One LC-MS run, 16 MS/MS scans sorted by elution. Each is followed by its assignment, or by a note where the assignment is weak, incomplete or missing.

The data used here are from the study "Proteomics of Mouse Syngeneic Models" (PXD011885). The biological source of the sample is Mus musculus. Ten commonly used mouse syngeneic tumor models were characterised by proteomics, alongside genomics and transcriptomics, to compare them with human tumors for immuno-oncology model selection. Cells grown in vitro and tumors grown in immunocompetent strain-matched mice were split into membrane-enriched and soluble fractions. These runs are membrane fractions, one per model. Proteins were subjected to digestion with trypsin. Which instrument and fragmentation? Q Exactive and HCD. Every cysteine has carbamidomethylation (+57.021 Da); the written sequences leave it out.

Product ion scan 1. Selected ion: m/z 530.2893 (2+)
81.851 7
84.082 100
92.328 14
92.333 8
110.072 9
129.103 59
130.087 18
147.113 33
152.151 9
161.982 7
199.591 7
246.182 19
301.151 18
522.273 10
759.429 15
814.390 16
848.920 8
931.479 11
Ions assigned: 147.113 is y(1) +K; 246.182 is y(2) +V; 759.429 is y(7); 931.479 is y(9) +GD; 301.151 is b(3) +KGD; 814.390 is b(8); 129.103 is y(1)-H2O; 130.087 is y(1)-NH3; 84.082 is Imm-K-NH3
Leading candidate: KGDPDTTVVK [90%]
Mods: none; Chemical formula: C45H78N12O17; Precursor error: +3.1 ppm; Order taken from the database: G2-D3, P4-V8

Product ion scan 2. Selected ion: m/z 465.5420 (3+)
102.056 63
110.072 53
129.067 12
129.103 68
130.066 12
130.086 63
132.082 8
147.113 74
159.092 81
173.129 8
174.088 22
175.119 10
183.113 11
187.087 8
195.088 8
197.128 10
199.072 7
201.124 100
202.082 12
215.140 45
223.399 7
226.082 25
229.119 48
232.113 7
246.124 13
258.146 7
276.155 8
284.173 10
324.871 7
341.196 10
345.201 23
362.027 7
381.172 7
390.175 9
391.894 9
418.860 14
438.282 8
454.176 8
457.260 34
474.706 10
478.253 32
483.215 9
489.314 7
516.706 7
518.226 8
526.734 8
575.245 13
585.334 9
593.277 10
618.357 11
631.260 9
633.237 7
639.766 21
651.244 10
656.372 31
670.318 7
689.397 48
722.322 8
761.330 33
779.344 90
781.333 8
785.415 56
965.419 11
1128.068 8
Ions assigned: 147.113 is y(1) +K; 284.173 is y(2) +H; 341.196 is y(3) +G; 478.253 is y(4) +H; 593.277 is y(5) +D; 722.322 is y(6) +E; 779.344 is y(7) +G; 390.175 is y(7)++; 965.419 is y(8) +W; 483.215 is y(8)++; 526.734 is y(9)++ +S; 229.119 is b(2) +VE; 129.103 is y(1)-H2O; 130.086 is y(1)-NH3; 761.330 is y(7)-H2O; 381.172 is y(7)-H2O++; 474.706 is y(8)-NH3++; 518.226 is y(9)-NH3++; 575.245 is y(10)-NH3++; 639.766 is y(11)-NH3++; 201.124 is a(2); 174.088 is internal NS-CO; 195.088 is internal HG; 202.082 is internal NS; 102.056 is Imm-E; 110.072 is Imm-H; 159.092 is Imm-W
Leading candidate: VENSWGEDHGHK [99%]
Mods: none; Chemical formula: C59H83N19O21; Precursor error: +2.2 ppm; Order taken from the database: V1-E2
Further peaks fit a co-eluting peptide: EIAESVRK/2 at m/z 466.27, with 489.314 is y(4); 618.357 is y(5); 689.397 is y(6); 785.415 is b(7)

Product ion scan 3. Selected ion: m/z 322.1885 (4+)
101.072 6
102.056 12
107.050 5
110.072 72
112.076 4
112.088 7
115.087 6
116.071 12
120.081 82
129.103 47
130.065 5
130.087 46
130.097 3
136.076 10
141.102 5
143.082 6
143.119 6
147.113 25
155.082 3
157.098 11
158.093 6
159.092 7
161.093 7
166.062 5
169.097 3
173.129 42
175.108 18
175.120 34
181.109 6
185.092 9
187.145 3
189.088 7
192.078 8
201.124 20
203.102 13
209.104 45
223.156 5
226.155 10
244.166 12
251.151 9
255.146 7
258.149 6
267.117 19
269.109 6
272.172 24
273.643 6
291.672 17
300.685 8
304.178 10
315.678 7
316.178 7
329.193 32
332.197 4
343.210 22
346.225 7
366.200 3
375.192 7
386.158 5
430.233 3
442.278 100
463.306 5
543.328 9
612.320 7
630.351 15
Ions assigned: 175.120 is y(1) +R; 272.172 is y(2) +P; 343.210 is y(3) +A; 442.278 is y(4) +V; 251.151 is y(9)++++; 158.093 is y(1)-NH3; 255.146 is y(2)-NH3; 143.119 is a(2); 332.197 is internal IFA; 102.056 is Imm-E; 112.088 is Imm-R-NH3; 120.081 is Imm-F
Leading candidate: GLNIFAVEVAPR [90%]
Mods: none; Chemical formula: C59H96N16O16; Precursor error: +4.6 ppm; Order taken from the database: G1-N3, I4-E8

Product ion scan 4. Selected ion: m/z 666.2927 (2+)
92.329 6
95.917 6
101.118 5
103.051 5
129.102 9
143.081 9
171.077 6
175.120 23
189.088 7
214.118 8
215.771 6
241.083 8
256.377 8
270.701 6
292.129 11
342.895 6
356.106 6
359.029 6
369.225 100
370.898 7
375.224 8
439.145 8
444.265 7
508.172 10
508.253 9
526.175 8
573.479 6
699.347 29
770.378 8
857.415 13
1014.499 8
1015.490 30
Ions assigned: 175.120 is y(1) +R; 369.225 is y(3) +PP; 699.347 is y(7); 770.378 is y(8) +A; 857.415 is y(9) +S; 241.083 is b(2)-H2O; 356.106 is b(3)-H2O; 171.077 is internal TS-H2O; 189.088 is internal TS
Leading candidate: EEDTSAGTGDPPR [90%]
Mods: none; Chemical formula: C52H82N16O25; Precursor error: +5.4 ppm; Order taken from the database: E1-T4, G7-D10

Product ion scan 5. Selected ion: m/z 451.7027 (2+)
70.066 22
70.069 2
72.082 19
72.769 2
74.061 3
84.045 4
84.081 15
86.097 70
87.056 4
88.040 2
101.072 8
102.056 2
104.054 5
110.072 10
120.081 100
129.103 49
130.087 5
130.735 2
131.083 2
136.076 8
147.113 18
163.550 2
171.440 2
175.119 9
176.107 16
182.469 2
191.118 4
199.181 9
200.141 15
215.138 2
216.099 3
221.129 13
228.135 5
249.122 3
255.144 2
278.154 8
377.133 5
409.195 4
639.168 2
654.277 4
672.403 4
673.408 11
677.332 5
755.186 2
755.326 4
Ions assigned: 147.113 is y(1) +K; 278.154 is y(2) +M; 409.195 is y(3) +M; 654.277 is y(5) +NM; 755.326 is y(6) +T; 249.122 is b(2) +FT; 129.103 is y(1)-H2O; 130.087 is y(1)-NH3; 221.129 is a(2); 377.133 is internal NMM; 74.061 is Imm-T; 84.081 is Imm-K-NH3; 87.056 is Imm-N; 104.054 is Imm-M; 120.081 is Imm-F
Leading candidate: FTNMMMK [98%]
Mods: none; Chemical formula: C38H63N9O10S3; Precursor error: +5.4 ppm; Order taken from the database: N3-M4

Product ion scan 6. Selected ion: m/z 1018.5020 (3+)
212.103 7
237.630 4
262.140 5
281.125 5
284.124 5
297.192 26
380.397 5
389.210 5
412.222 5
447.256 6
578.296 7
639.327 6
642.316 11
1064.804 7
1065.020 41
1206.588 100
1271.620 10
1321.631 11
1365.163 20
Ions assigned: 447.256 is y(4); 1065.020 is y(21)++; 1206.588 is y(24)++ +PSV; 1321.631 is y(26)++ +TE; 1365.163 is y(27)++ +S; 212.103 is b(3) +GPG; 412.222 is b(5) +LS; 642.316 is b(7) +TE; 284.124 is internal PDA
Leading candidate: GPGLSTEPSVPDAQVSTRPSQSAGNADVNSK [60%]; else something unlisted [40%]

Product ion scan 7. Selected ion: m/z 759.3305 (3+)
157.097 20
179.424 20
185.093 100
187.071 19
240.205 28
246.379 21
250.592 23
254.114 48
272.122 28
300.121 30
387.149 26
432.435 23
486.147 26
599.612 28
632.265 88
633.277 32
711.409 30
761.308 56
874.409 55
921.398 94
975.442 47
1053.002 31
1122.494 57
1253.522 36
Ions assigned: 632.265 is y(5); 761.308 is y(6) +E; 975.442 is y(8) +TI; 921.398 is y(16)++; 185.093 is b(2) +SP; 272.122 is b(3) +S; 254.114 is b(3)-H2O; 157.097 is a(2); 187.071 is internal EG; 300.121 is internal PSD; 387.149 is internal PSDS
Leading candidate: SPSYPSDSTTMFTIEGMHCK [90%]
Mods: only the fixed ones; Chemical formula: C96H146N24O34S3; Precursor error: +4.4 ppm; Order taken from the database: S1-P2, P5-F12, T13-I14, G16-K20

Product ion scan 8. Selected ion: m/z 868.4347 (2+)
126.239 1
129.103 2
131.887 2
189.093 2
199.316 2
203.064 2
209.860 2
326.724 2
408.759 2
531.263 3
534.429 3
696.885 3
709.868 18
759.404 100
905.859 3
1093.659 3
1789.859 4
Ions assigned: 759.404 is y(7); 709.868 is y(15)-H2O++
Leading candidate: GNQGPSGPQGPLGYPGPR [40%]; else something unlisted [60%]

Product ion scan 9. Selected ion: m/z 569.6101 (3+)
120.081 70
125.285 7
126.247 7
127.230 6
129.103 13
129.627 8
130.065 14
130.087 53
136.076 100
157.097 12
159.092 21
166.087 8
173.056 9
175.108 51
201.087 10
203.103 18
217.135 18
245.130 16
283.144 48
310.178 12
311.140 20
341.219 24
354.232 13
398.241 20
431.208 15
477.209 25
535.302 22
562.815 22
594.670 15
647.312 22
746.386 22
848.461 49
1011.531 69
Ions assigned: 166.087 is y(1) +F; 477.209 is y(4) +HSS; 647.312 is y(6) +GL; 746.386 is y(7) +V; 203.103 is b(2) +TT; 175.108 is a(2); 431.208 is internal PFW; 120.081 is Imm-F; 159.092 is Imm-W
Leading candidate: TTPFWQAEVGLHSSF [90%]
Mods: none; Chemical formula: C80H111N19O23; Precursor error: -0.9 ppm; Order taken from the database: P3-E8, G10-L11, H12-S14
Further peaks fit a co-eluting peptide: DGVYFLYEALHGPPK/3 at m/z 569.29, with 173.056 is b(2); 341.219 is y(3); 398.241 is y(4); 535.302 is y(5); 848.461 is y(8); 1011.531 is y(9)

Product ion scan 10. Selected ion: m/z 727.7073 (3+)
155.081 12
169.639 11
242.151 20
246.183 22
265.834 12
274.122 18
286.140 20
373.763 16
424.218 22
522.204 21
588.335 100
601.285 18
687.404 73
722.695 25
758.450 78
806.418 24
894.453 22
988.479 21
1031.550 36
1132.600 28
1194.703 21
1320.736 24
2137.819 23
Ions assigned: 246.183 is y(2) +VK; 588.335 is y(6); 687.404 is y(7) +V; 758.450 is y(8) +A; 1031.550 is y(10) +CL; 1132.600 is y(11) +T; 242.151 is b(2) +QL; 424.218 is b(4)-NH3; 274.122 is internal CL; 286.140 is internal GLD
Leading candidate: QLAQFCSITTCLAVGGLDVK [90%]
Mods: only the fixed ones; Chemical formula: C94H157N25O30S2; Precursor error: +1.4 ppm; Order taken from the database: Q1-L2, A3-T9, C11-L12, G15-D18, V19-K20

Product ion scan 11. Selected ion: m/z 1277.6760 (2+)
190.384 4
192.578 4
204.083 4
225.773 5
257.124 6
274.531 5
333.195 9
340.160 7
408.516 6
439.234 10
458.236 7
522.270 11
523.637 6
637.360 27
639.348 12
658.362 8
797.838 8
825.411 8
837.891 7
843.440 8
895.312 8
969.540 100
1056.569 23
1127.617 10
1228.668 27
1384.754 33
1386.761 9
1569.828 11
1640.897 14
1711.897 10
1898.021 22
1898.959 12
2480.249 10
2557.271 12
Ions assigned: 333.195 is y(2) +WK; 969.540 is y(8); 1056.569 is y(9) +S; 1127.617 is y(10) +A; 1228.668 is y(11) +T; 1384.754 is y(13) +GV; 1569.828 is y(15) +NA; 1711.897 is y(17) +AA; 257.124 is b(3) +AGQ; 843.440 is b(8); 340.160 is b(4)-H2O; 439.234 is b(5)-H2O; 639.348 is b(7)-H2O; 825.411 is b(8)-H2O; 637.360 is internal PPTDLI
Leading candidate: AGQTVTVWAANAGVTASPPTDLIWK [90%]
Mods: none; Chemical formula: C116H180N30O35; Precursor error: +5.8 ppm; Order taken from the database: A1-Q3, T4-W8, N11-A12, G13-V14, P18-I23, W24-K25

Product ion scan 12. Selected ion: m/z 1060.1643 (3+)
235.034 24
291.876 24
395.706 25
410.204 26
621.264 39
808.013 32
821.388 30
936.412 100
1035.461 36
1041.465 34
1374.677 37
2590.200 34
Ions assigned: 621.264 is y(5); 821.388 is y(7) +SI; 936.412 is y(8) +D; 1035.461 is y(9) +V; 1374.677 is b(12); 410.204 is b(4)-H2O
Leading candidate: EQVALYVDLDDIAEDDPELVDSICENAK [60%]; else something unlisted [40%]

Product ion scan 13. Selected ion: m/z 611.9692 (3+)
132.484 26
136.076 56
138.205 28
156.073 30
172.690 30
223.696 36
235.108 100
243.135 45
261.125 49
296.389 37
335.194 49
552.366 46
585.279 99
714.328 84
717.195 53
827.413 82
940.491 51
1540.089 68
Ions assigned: 335.194 is y(3) +STK; 585.279 is y(5) +SY; 714.328 is y(6) +E; 827.413 is y(7) +L; 940.491 is y(8) +I; 235.108 is a(2); 243.135 is internal LE; 261.125 is internal PY; 136.076 is Imm-Y
Leading candidate: DFEPYLEILESYSTK [90%]
Mods: none; Chemical formula: C85H124N16O29; Precursor error: +7.5 ppm; Order taken from the database: D1-E7, S11-Y12, S13-K15

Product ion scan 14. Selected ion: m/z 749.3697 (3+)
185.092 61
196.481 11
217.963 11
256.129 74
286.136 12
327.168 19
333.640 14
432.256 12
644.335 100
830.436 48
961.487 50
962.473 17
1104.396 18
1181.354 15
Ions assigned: 432.256 is y(4); 644.335 is y(6) +PD; 830.436 is y(8) +SV; 961.487 is y(9) +M; 185.092 is b(2) +[Acetyl]-AA; 256.129 is b(3) +A; 327.168 is b(4) +A
Leading candidate: [Acetyl]-AAAAEEGMSAAALVMSVPDSIGR [90%]
Mods: acetylation on the N-terminus; Chemical formula: C93H156N26O34S2; Precursor error: +6.9 ppm; Order taken from the database: A1-A2, E5-V14, S16-V17, P18-D19, S20-R23

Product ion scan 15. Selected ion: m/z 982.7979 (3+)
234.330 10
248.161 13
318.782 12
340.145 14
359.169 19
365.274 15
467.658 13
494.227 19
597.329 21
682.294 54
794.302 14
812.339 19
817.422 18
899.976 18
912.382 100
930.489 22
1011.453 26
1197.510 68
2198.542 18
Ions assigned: 248.161 is y(2) +TK; 494.227 is y(4) +MD; 682.294 is y(6) +GM; 912.382 is y(8) +TE; 1011.453 is y(9) +V; 1197.510 is y(11) +GE; 794.302 is y(7)-NH3; 597.329 is internal PDSLAI
Leading candidate: SGAKYGLPDSLAILSEM[Oxidation]GEVTEGMMDTK [60%]; else something unlisted [40%]

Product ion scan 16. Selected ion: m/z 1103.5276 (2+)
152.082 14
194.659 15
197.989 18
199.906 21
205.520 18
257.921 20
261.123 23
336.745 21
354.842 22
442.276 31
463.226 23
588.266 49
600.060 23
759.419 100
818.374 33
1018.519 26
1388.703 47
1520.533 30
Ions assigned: 442.276 is y(4); 759.419 is y(7) +PGY; 1388.703 is y(13); 588.266 is b(5); 818.374 is b(7) +MV; 261.123 is internal YP
Leading candidate: [Gln->pyro-Glu]-QSLFEMVSELQGDPGYPLGR [60%]; else something unlisted [40%]